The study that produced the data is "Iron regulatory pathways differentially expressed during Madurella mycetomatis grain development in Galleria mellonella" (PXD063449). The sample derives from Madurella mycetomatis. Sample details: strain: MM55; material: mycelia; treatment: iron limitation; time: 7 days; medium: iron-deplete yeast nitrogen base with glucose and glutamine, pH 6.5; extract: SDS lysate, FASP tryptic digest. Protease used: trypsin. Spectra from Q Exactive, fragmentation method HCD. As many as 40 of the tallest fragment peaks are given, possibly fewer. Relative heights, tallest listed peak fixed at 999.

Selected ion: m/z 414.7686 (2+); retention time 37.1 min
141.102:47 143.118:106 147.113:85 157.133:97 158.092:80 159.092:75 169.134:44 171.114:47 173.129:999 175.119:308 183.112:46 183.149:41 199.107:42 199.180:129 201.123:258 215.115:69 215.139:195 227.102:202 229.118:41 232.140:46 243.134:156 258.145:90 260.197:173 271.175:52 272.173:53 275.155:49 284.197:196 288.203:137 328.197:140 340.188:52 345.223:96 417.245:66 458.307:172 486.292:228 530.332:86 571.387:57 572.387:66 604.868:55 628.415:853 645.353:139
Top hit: TVGLIIGR
Confidence: secure
Precursor mass error: -0.3 ppm
Intensity explained: 61%
Cleavages seen: 6 of 7
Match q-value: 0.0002
Precursor neutral mass: 827.523 Da
Residues the ladder does not order: T1-V2
Fragment ions:
internal GL-CO 143.12
y1-NH3 158.09
internal GL 171.11
a2 173.13
y1 175.12
b2-H2O 183.11
b2 201.12
y2-NH3 215.12
y2 232.14
b3 258.15
internal GLI 284.20
y3-NH3 328.20
y3 345.22
y4 458.31
y5 571.39
y6 628.42